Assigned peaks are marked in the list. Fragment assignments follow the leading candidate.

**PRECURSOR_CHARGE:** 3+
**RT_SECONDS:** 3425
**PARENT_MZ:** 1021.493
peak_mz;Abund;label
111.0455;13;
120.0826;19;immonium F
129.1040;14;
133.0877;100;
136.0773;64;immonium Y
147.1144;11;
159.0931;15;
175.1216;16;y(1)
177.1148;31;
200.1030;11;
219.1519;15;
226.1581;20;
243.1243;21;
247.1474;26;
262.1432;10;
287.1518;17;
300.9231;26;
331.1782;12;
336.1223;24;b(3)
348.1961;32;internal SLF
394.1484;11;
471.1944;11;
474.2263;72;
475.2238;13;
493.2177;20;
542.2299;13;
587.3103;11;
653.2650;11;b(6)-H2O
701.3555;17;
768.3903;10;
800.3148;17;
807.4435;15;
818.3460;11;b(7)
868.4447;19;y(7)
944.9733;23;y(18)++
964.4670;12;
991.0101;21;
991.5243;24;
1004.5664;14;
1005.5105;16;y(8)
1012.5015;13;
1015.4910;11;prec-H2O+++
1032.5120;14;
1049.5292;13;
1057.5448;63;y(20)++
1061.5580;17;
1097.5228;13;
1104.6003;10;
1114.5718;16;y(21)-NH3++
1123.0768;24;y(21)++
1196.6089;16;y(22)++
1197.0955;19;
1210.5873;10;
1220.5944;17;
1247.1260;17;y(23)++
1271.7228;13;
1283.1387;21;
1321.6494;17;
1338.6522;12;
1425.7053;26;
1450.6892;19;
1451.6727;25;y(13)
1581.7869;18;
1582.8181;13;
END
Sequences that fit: {"N(deam)GYYATFMPKPVAGINGSGMHTNMSLFR": "high, 85%"}
Modifications: deamidation on N1
Molecular formula: C136H204N36O39S3
Share of listed intensity explained: 31%
Neutral mass: 3061.457 Da

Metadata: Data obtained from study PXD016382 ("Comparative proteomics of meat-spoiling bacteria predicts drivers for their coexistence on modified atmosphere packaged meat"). The sample: material: bacterial cells; medium: meat simulation medium; time: exponential growth phase. The digestion used trypsin. Instrument: Q Exactive HF-X, HCD.